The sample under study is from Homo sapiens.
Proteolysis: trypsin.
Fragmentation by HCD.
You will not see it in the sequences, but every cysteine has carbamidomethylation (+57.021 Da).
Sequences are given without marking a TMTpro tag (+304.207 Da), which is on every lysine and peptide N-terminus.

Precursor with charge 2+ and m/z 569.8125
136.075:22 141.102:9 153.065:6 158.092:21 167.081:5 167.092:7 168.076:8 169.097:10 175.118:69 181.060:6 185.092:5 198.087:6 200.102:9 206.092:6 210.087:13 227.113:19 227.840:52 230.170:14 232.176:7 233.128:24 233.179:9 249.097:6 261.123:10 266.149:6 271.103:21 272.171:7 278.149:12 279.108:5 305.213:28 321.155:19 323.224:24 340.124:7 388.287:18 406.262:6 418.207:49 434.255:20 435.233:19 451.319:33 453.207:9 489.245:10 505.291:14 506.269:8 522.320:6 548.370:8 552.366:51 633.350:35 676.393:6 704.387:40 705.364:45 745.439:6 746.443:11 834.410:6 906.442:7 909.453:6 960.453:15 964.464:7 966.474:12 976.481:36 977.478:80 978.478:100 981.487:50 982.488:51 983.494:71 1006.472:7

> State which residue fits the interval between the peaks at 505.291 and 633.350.
Between the peaks lies a gap of 128.059, matching glutamine (Q), for which the residue mass is 128.059.

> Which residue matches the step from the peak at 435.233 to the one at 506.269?
Gap: 71.036 | Match: alanine (A) | Residue mass: 71.037

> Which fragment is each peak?
175.118 y1 +R; 435.233 y3 +PY; 506.269 y4 +A; 705.364 y6 +AQ; 434.255 b1 +E; 505.291 b2 +A; 633.350 b3 +Q; 704.387 b4 +A; 158.092 y1-NH3; 321.155 y2-NH3; 418.207 y3-NH3; 489.245 y4-NH3; 406.262 a1; 676.393 a4; 136.075 immonium Y; 305.213 whole tag

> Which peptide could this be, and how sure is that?
- EAQAPYR [very likely]

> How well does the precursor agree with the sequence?
Computed m/z 569.8124, giving +0.1 ppm error.

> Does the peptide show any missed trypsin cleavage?
Count: 0.